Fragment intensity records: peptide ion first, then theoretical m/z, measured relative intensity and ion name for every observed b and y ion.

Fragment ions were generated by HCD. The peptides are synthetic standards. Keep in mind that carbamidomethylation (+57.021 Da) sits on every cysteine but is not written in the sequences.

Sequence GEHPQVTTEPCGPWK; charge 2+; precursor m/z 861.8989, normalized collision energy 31
147.113	0.15 "y1+"
324.130	1.00 "b3+"
430.245	0.19 "y3+"
487.266	0.23 "y4+"
549.242	0.11 "b5+"
647.297	0.09 "y5+"
648.310	0.22 "b6+"
700.337	0.23 "y12++"
744.350	0.87 "y6+"
749.358	0.08 "b7+"
768.867	0.13 "y13++"
873.392	0.10 "y7+"
974.440	0.12 "y8+"
979.448	0.15 "b9+"
1075.488	0.38 "y9+"
1076.501	0.25 "b10+"
1174.556	0.23 "y10+"
1293.553	0.10 "b12+"
1302.615	0.11 "y11+"
1399.667	0.81 "y12+"

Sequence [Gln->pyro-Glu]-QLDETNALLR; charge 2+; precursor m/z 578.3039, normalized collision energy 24
175.119	0.47 "y1+"
225.123	0.14 "b2+"
288.203	0.61 "y2+"
340.150	0.38 "b3+"
344.211	0.02 "y6++"
401.287	0.55 "y3+"
408.732	0.04 "y7++"
466.246	0.12 "y8++"
469.193	0.19 "b4+"
472.324	0.40 "y4+"
570.241	0.23 "b5+"
586.367	0.77 "y5+"
684.284	0.05 "b6+"
687.415	1.00 "y6+"
755.321	0.62 "b7+"
816.457	0.14 "y7+"
868.405	0.10 "b8+"
931.484	0.06 "y8+"

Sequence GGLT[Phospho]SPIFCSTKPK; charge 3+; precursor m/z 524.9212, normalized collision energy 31
115.050	0.07 "b2+"
147.113	0.37 "y1+"
228.134	0.12 "b3+"
244.166	0.79 "y2+"
360.689	0.16 "y6++"
372.261	0.15 "y3+"
434.223	0.23 "y7++"
473.308	0.16 "y4+"
539.292	0.90 "y9++"
560.340	0.92 "y5+"
582.808	0.34 "y10++"
706.317	0.08 "b7+"
720.371	1.00 "y6+"
867.439	0.74 "y7+"
980.523	0.17 "y8+"
1077.576	0.16 "y9+"

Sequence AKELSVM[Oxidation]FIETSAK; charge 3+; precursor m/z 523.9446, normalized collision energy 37
147.113	0.36 "y1+"
200.139	0.24 "b2+"
218.150	0.31 "y2+"
305.182	0.37 "y3+"
314.687	0.02 "b6++"
329.182	0.12 "b3+"
388.205	0.07 "b7++"
406.230	0.57 "y4+"
442.266	0.13 "b4+"
471.734	0.04 "y8++"
529.298	0.17 "b5+"
535.272	1.00 "y5+"
628.366	0.39 "b6+"
648.356	0.60 "y6+"
775.402	0.19 "b7+"
795.425	0.67 "y7+"
922.470	0.06 "b8+"
942.460	0.09 "y8+"

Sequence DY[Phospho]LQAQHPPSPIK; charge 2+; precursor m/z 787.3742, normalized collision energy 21
147.113	0.13 "y1+"
357.250	0.21 "y3+"
359.064	0.11 "b2+"
472.148	0.19 "b3+"
541.334	0.04 "y5+"
551.804	0.11 "y10++"
600.207	0.22 "b4+"
608.346	0.27 "y11++"
638.387	1.00 "y6+"
671.244	0.23 "b5+"
714.321	0.08 "b12++"
729.861	0.31 "y12++"
775.446	0.39 "y7+"
799.302	0.21 "b6+"
903.505	0.18 "y8+"
936.361	0.92 "b7+"
974.542	0.36 "y9+"
1102.600	0.12 "y10+"
1217.499	0.13 "b10+"
1427.635	0.23 "b12+"

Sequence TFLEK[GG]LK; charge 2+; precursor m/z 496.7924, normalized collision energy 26
147.113	0.03 "y1+"
249.123	0.39 "b2+"
260.197	0.03 "y2+"
362.207	0.04 "b3+"
372.734	0.06 "y5++"
446.269	0.07 "y6++"
491.250	0.01 "b4+"
502.335	0.11 "y3+"
631.377	0.31 "y4+"
733.388	0.01 "b5+"
744.461	1.00 "y5+"
846.472	0.02 "b6+"
891.530	0.06 "y6+"

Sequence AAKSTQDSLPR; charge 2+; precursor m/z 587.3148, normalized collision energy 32
143.081	0.03 "b2+"
175.119	0.03 "y1+"
271.176	0.04 "b3+"
272.172	0.13 "y2+"
358.208	0.08 "b4+"
385.256	0.02 "y3+"
459.256	0.02 "b5+"
472.288	0.18 "y4+"
516.278	0.34 "y9++"
551.796	0.12 "y10++"
587.315	1.00 "y5+"
702.342	0.03 "b7+"
715.373	0.10 "y6+"
816.421	0.25 "y7+"
902.458	0.02 "b9+"
903.453	0.65 "y8+"
1031.548	0.06 "y9+"

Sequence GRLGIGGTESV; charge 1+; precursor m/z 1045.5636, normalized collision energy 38
118.086	0.06 "y1+"
205.118	0.29 "y2+"
214.130	1.00 "b2+"
327.214	0.24 "b3+"
384.235	0.29 "b4+"
497.319	0.18 "b5+"
554.341	0.12 "b6+"
712.410	0.24 "b8+"
832.441	0.12 "y9+"
841.453	0.76 "b9+"
928.485	0.47 "b10+"